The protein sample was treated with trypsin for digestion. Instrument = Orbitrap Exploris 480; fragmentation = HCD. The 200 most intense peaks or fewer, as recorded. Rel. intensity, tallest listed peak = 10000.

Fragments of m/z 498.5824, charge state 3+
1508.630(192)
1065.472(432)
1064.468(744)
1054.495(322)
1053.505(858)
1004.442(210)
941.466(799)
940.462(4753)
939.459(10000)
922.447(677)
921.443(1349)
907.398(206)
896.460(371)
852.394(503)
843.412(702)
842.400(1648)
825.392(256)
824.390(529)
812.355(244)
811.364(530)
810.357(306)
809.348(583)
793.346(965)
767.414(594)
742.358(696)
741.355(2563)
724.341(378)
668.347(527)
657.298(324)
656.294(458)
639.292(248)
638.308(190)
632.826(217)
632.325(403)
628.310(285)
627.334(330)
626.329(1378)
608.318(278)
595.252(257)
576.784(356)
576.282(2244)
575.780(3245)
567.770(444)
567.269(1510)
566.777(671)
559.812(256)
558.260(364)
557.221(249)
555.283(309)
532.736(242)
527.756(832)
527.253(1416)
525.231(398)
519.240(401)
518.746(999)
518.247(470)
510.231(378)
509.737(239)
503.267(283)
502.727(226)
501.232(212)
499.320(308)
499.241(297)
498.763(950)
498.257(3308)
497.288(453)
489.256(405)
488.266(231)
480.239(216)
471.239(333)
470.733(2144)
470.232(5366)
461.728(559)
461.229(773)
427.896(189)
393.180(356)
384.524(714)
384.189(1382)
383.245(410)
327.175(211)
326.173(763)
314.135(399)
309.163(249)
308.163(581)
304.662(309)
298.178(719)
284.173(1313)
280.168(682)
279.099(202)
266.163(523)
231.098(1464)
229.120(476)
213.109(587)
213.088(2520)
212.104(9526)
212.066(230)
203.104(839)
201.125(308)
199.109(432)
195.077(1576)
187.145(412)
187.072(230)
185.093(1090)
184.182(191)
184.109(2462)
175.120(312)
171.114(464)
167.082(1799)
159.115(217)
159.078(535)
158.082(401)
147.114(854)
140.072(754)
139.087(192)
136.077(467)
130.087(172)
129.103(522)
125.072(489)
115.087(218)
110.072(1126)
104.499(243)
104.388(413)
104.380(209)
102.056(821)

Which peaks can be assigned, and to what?
147.114 y1 +K
284.173 y2 +H
383.245 y3 +V
626.329 y5 +EN
741.355 y6 +D
842.400 y7 +T
939.459 y8 +P
470.232 y8^2+
1053.505 y9 +N
527.253 y9^2+
575.780 y10^2+ +P
384.189 y10^3+
632.325 y11^2+ +I
231.098 b2 +ET
555.283 b5 +IPN
129.103 y1-H2O
130.087 y1-NH3
266.163 y2-H2O
608.318 y5-H2O
304.662 y5-H2O^2+
824.390 y7-H2O
921.443 y8-H2O
461.229 y8-H2O^2+
518.247 y9-H2O^2+
518.746 y9-NH3^2+
566.777 y10-H2O^2+
567.269 y10-NH3^2+
213.088 b2-H2O
326.173 b3-H2O
102.056 a1
203.104 a2
171.114 PT-CO internal
184.109 PN-CO internal
199.109 PT internal
212.104 PN internal
314.135 PTD internal
525.231 PNPTD internal
557.221 PTDEN internal
656.294 PTDENV internal
110.072 imm H
213.109 PN internal isotope
327.175 b3-H2O isotope
384.524 y10^3+ isotope
461.728 y8-H2O^2+ isotope
470.733 y8^2+ isotope
471.239 y8^2+ 2nd isotope
527.756 y9^2+ isotope
567.770 y10-NH3^2+ isotope
576.282 y10^2+ isotope
576.784 y10^2+ 2nd isotope
627.334 y5 isotope
632.826 y11^2+ isotope
657.298 PTDENV internal isotope
742.358 y6 isotope
825.392 y7-H2O isotope
922.447 y8-H2O isotope
940.462 y8 isotope
941.466 y8 2nd isotope

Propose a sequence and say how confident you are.
1. ETIPNPTDENVHK [0.99]